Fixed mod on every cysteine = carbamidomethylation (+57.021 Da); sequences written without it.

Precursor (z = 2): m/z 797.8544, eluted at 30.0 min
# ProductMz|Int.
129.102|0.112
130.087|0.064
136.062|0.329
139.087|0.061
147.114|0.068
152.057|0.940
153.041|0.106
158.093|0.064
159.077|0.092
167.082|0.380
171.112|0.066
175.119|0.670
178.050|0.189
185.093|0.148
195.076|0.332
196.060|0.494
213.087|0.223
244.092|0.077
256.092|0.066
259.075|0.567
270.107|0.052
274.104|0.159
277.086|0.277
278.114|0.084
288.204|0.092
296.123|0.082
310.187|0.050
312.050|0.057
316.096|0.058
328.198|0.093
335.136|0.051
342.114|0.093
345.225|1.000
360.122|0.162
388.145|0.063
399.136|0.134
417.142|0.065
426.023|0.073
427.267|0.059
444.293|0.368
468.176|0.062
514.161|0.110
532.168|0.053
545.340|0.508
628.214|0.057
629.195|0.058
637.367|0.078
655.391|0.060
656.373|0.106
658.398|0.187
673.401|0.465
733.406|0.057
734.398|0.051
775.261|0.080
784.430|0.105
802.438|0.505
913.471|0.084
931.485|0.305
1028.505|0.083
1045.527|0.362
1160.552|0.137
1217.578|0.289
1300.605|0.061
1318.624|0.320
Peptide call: EM[Oxidation]TGDNEEQTVGIR 99%
Molecular formula: C62H103N19O28S | Mass error: +0.1 ppm | Explained intensity: 62% | Bonds covered: 12 of 13 | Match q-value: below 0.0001 | From protein: Chaperonin GroEL (groEL, B4EXE2) | Position in protein: 428-441 | Observed mass: 1593.694 Da
Peaks accounted for:
* 158.09 = y1-NH3
* 159.08 = int. TG
* 171.11 = int. GI
* 175.12 = y1
* 213.09 = b2-CH4SO
* 244.09 = int. NE
* 256.09 = int. TGD-H2O
* 259.08 = b2-H2O
* 274.10 = int. TGD
* 277.09 = b2
* 288.20 = y2
* 328.20 = y3-NH3
* 345.23 = y3
* 360.12 = b3-H2O
* 388.15 = int. TGDN
* 417.14 = b4-H2O
* 427.27 = y4-NH3
* 444.29 = y4
* 532.17 = b5-H2O
* 545.34 = y5
* 655.39 = y6-H2O
* 656.37 = y6-NH3
* 673.40 = y6
* 775.26 = b7-H2O
* 784.43 = y7-H2O
* 802.44 = y7
* 913.47 = y8-H2O
* 931.49 = y8
* 1028.51 = y9-NH3
* 1045.53 = y9
* 1160.55 = y10
* 1217.58 = y11
* 1300.61 = y12-H2O
* 1318.62 = y12

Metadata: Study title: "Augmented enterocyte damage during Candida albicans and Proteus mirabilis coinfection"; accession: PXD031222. Species listed for the study: Candida albicans and Proteus mirabilis HI4320. The digesting enzyme was trypsin. Spectra were acquired on Q Exactive HF.